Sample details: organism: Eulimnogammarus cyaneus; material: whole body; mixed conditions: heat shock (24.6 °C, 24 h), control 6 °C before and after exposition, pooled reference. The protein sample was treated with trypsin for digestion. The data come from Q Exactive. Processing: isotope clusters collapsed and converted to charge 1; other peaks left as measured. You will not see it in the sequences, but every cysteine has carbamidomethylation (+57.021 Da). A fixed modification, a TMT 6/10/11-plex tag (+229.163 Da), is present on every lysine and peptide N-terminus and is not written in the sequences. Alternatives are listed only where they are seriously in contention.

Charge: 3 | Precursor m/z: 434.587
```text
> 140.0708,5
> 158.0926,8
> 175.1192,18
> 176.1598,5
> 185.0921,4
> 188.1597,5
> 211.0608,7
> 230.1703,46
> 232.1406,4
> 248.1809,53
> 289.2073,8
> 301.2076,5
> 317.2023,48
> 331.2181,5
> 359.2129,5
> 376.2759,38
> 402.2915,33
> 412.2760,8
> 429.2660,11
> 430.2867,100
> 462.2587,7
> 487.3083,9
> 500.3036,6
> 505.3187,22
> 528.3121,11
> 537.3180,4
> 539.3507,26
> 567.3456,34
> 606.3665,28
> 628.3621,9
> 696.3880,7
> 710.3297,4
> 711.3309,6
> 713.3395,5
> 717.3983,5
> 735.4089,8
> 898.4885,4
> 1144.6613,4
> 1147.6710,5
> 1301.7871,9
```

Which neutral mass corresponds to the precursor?
1300.739 Da, the result of (m/z minus 1.00728) times 3.

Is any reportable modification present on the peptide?
No.

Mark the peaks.
376.2759	y1 +K
505.3187	y2 +E
606.3665	y3 +T
735.4089	y4 +E
317.2023	b1 +S
430.2867	b2 +L
567.3456	b3 +H
696.3880	b4 +E
487.3083	y2-H2O
717.3983	y4-H2O
412.2760	b2-H2O
289.2073	a1
402.2915	a2
539.3507	a3
230.1703	intact tag

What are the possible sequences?
SLHETEK [99%]